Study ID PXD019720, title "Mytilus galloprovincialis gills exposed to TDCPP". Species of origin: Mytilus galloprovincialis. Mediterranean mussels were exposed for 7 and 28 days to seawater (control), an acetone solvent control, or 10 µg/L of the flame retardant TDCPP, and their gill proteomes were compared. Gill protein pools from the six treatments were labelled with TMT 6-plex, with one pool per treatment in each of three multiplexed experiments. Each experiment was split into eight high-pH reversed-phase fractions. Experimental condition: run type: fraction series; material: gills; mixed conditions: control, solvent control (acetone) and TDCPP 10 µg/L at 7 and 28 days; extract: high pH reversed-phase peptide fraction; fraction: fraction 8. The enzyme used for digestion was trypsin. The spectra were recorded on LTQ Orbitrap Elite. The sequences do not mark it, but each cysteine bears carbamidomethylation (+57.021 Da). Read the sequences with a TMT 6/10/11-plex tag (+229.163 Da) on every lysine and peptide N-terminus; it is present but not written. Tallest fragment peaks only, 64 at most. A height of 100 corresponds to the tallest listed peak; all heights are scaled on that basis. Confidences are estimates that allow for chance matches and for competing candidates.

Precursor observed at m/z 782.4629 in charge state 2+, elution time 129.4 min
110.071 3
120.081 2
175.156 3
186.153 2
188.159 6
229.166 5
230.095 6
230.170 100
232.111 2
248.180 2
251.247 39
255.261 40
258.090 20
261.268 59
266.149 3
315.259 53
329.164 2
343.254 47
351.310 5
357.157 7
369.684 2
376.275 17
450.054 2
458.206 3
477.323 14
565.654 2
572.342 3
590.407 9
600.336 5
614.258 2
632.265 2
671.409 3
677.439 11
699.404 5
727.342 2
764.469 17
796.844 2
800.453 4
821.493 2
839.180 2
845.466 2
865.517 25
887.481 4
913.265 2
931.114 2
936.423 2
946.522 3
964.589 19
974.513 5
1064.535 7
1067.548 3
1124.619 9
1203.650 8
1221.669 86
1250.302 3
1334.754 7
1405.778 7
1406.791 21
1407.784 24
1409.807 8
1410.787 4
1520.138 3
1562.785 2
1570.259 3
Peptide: IPCVTSSLTK (99%)
Elemental formula: C63[13C]8H124N14[15N]2O20S
Precursor mass error: +0.3 ppm
Cleavages seen: 9 of 9
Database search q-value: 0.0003
Neutral mass: 1562.911 Da
Fragment assignments:
110.071 3 "?"
120.081 2 "?"
175.156 3 "?"
186.153 2 "?"
188.159 6 "?"
229.166 5 "?"
230.095 6 "int. PC-CO"
230.170 100 "cleaved tag"
232.111 2 "?"
248.180 2 "?"
251.247 39 "?"
255.261 40 "?"
258.090 20 "int. PC"
261.268 59 "?"
266.149 3 "?"
315.259 53 "a_1"
329.164 2 "?"
343.254 47 "b_1"
351.310 5 "?"
357.157 7 "int. PCV"
369.684 2 "?"
376.275 17 "y_1"
450.054 2 "?"
458.206 3 "int. PCVT"
477.323 14 "y_2"
565.654 2 "?"
572.342 3 "a_3"
590.407 9 "y_3"
600.336 5 "b_3"
614.258 2 "?"
632.265 2 "?"
671.409 3 "a_4"
677.439 11 "y_4"
699.404 5 "b_4"
727.342 2 "?"
764.469 17 "y_5"
796.844 2 "?"
800.453 4 "b_5"
821.493 2 "?"
839.180 2 "?"
845.466 2 "?"
865.517 25 "y_6"
887.481 4 "b_6"
913.265 2 "?"
931.114 2 "?"
936.423 2 "?"
946.522 3 "a_7"
964.589 19 "y_7"
974.513 5 "b_7"
1064.535 7 "?"
1067.548 3 "?"
1124.619 9 "y_8"
1203.650 8 "y_9-H2O"
1221.669 86 "y_9"
1250.302 3 "?"
1334.754 7 "?"
1405.778 7 "?"
1406.791 21 "?"
1407.784 24 "?"
1409.807 8 "?"
1410.787 4 "?"
1520.138 3 "?"
1562.785 2 "?"
1570.259 3 "?"